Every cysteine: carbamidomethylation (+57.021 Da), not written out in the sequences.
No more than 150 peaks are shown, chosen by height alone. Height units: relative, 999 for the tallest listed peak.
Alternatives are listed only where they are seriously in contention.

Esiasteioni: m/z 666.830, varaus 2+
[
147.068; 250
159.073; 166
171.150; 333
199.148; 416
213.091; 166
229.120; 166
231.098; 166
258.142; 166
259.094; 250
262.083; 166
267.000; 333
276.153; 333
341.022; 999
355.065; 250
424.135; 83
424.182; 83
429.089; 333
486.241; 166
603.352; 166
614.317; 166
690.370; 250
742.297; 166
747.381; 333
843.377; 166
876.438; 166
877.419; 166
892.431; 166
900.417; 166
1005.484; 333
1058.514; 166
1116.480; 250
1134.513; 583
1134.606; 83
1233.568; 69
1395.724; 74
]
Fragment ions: y2 at 276.153, y6 at 690.370, y7 at 747.381, y8 at 876.438, y9 at 1005.484, y10 at 1134.513, y11 at 1233.568, b2 at 199.148, y2-H2O at 258.142, a2 at 171.150
Peptide candidates:
#1 VVEEEGSVEVEK - very strong
Mods: none
Matched intensity: 36%
Bond coverage: 7 of 11
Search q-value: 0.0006
Order not shown by the fragments: S7-V10, E11-K12

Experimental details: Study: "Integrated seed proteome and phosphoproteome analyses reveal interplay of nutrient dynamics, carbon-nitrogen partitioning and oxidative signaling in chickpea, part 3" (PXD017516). The sample was obtained from Cicer arietinum. The sample was digested using trypsin. Instrument | TripleTOF 6600.